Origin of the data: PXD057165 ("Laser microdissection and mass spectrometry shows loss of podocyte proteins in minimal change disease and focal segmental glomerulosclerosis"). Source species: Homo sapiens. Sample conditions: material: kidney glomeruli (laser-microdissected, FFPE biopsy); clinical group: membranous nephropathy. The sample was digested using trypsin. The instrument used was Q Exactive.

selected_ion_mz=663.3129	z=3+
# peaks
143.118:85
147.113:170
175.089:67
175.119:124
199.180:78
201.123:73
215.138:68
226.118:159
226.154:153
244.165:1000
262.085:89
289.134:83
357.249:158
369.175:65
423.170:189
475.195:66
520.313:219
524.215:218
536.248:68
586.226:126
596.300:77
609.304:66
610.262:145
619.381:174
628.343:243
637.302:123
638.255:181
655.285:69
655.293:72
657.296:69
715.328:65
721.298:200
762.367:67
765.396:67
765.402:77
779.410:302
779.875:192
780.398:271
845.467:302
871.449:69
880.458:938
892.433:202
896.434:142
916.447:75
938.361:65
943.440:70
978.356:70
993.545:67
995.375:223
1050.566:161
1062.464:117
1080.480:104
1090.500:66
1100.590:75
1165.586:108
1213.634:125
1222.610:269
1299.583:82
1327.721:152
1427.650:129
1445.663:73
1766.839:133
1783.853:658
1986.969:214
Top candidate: C[Carbamidomethyl]KEGYQGDGLTC[Carbamidomethyl]VYIPK
Probability: 99%
Next best: none close
Formula: C86H134N22O28S2
Theoretical neutral mass: 1986.9179 Da
Precursor mass error: -0.5 ppm
Bond coverage: 14 of 16
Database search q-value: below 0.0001
Source protein: Nephronectin (NPNT, Q6UXI9)
Location: 242-258
Protein's organism: Homo sapiens
Peak assignments:
| m/z | ion |
|---|---|
| 244.165 | y2 |
| 880.458 | y7 |
| 779.410 | y6 |
| 1222.610 | y11 |
| 995.375 | b9 |
| 520.313 | y4 |
| 524.215 | int TC[Carbamidomethyl]VY |
| 423.170 | int C[Carbamidomethyl]VY |
| 638.255 | b5 |
| 619.381 | y5 |
| 147.113 | y1 |
| 1050.566 | y9 |
| 357.249 | y3 |
| 226.154 | y2-H2O |
| 610.262 | a5 |
| 1165.586 | y10 |
| 262.085 | int TC[Carbamidomethyl] |
| 289.134 | b2 |
| 978.356 | b9-NH3 |
| 215.138 | int LT |
| 993.545 | y8 |
| 475.195 | b4 |
| 938.361 | b8 |